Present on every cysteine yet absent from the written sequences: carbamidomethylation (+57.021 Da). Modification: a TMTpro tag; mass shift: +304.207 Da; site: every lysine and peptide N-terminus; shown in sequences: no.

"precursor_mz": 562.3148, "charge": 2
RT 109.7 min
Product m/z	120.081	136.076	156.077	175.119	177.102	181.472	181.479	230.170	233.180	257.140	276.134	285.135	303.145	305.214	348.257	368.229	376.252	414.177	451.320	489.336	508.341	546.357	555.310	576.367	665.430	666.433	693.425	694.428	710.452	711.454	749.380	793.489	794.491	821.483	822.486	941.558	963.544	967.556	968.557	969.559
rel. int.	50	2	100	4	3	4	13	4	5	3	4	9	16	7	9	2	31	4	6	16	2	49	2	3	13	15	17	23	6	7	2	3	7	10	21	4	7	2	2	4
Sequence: ALGFQFH
Confidence: 0.99
Close rivals: none close
Elemental formula: C48[13C]7H79N11[15N]2O12 | Mass error: +0.3 ppm | Intensity explained: 69% | Backbone bonds with an ion: 6 of 6 | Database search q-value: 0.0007 | Protein: Mitochondrial import inner membrane translocase subunit TIM44 (Timm44, O35857) | Protein positions: 360-366 | Taxon: Mus musculus | Precursor neutral mass: 1122.615 Da | Specificity: one end was not made by the enzyme | Order not fixed by the main ion series: none
Fragment ions:
* 120.081 = F immonium
* 156.077 = y1
* 276.134 = internal-FQ
* 285.135 = y2-H2O
* 303.145 = y2
* 305.214 = tag ion
* 348.257 = a1
* 376.252 = b1
* 414.177 = y3-NH3
* 489.336 = b2
* 546.357 = b3
* 665.430 = a4
* 693.425 = b4
* 793.489 = a5
* 821.483 = b5
* 968.557 = b6

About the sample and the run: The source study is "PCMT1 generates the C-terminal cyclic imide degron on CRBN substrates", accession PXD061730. The study covers Homo sapiens and Mus musculus. Recorded for this sample: run type: fraction series; material: hippocampus; tmt channels: wild type and Crbn knockout mice (4 each); fraction: 4. Proteolytic enzyme: trypsin. Fragmentation: HCD; instrument: Orbitrap Eclipse.